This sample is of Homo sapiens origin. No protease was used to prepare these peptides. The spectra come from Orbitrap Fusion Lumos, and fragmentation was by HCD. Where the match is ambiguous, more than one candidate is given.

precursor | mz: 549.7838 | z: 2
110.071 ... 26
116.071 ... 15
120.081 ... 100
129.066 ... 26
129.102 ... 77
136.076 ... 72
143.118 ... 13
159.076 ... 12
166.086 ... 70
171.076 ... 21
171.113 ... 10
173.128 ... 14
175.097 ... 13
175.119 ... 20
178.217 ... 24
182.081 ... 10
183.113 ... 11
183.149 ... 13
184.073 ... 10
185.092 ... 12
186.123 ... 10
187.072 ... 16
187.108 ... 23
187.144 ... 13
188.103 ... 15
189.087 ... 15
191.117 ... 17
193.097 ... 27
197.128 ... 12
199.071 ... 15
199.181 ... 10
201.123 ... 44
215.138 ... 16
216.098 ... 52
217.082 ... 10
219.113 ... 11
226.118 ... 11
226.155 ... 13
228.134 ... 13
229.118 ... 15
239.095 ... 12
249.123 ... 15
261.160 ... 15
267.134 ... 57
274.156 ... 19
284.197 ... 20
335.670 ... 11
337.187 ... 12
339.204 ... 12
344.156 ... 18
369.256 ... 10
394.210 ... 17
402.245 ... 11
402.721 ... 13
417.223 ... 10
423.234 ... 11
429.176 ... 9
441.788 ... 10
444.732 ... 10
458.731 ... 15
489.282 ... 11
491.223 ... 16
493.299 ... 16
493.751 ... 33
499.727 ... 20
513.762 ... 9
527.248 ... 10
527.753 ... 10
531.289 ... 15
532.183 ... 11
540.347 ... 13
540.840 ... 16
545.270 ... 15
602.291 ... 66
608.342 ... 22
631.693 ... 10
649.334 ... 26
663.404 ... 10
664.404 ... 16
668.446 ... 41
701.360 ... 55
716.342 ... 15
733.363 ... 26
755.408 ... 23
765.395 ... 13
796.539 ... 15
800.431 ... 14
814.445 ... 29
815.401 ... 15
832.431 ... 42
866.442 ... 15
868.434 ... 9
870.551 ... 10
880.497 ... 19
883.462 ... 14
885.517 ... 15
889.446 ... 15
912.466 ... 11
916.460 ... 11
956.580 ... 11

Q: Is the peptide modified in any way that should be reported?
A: No reportable modification.

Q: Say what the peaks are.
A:
ion	m/z
immonium F	120.08
y1	166.09
b5-17	602.29
y2	267.13
b2	216.10
b7	832.43
b6	733.36
y6	755.41
y5	608.34
b3	344.16
b4	491.22
y2-18	249.12
y7-17	866.44
a2	188.10
b2-17	199.07
b7-17	815.40
b6-17	716.34
b8-17^2	458.73
y7	883.46
internal-FKNV	489.28
b8-17	916.46

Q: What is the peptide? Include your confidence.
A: {"TNQFKNVTF": "99%"}

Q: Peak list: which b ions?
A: b2, b3, b4, b6 and b7.